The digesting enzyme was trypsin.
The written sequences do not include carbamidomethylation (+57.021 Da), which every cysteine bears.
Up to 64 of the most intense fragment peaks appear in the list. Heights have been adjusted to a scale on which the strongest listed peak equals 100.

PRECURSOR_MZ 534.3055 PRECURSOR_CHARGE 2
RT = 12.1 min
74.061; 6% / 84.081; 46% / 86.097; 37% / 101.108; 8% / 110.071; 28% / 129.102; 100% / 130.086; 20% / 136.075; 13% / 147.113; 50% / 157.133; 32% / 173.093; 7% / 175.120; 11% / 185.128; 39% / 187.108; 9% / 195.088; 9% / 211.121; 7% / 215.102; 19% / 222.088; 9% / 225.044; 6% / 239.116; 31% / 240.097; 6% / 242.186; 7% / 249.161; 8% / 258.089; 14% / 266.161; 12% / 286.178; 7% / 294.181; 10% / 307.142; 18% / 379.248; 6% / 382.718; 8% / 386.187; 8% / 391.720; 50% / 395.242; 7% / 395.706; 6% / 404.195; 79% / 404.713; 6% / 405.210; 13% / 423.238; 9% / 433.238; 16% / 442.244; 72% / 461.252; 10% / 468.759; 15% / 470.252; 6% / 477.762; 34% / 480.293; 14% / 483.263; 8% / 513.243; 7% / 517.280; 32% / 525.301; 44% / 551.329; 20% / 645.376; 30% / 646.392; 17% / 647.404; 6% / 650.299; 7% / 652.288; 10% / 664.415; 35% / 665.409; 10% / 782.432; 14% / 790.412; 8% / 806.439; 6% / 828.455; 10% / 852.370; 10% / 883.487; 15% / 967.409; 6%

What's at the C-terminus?
Lysine, symbol K.

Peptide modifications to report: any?
The answer is no.

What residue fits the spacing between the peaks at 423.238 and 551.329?
The gap comes to 128.091. The residue that fits is lysine (K), residue mass 128.095.

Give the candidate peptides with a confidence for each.
  LATHKLPCK | secure

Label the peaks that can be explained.
147.113 [y1 +K], 307.142 [y2 +C], 404.195 [y3 +P], 517.280 [y4 +L], 645.376 [y5 +K], 782.432 [y6 +H], 391.720 [y6++], 883.487 [y7 +T], 442.244 [y7++], 477.762 [y8++ +A], 185.128 [b2 +LA], 286.178 [b3 +T], 423.238 [b4 +H], 551.329 [b5 +K], 664.415 [b6 +L], 461.252 [b8++ +PC], 129.102 [y1-H2O], 130.086 [y1-NH3], 386.187 [y3-H2O], 433.238 [y7-H2O++], 468.759 [y8-H2O++], 157.133 [a2], 395.242 [a4], 525.301 [p-H2O++], 173.093 [AT internal], 211.121 [TH-CO internal], 239.116 [TH internal], 242.186 [KL internal], 258.089 [PC internal], 266.161 [HK internal], 379.248 [HKL internal], 480.293 [THKL internal], 74.061 [immonium T], 84.081 [immonium K-NH3], 86.097 [immonium L/I], 101.108 [immonium K], 110.071 [immonium H]

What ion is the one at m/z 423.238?
The ion at m/z 423.238 is b4, corresponding to the first 4 residues (LATH), charge 1+.

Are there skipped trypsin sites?
Yes; the enzyme missed 1, after K5.

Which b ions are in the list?
b2, b3, b4, b5, b6 and b8.

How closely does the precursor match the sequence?
Theoretical m/z 534.3051; mass error +0.7 ppm.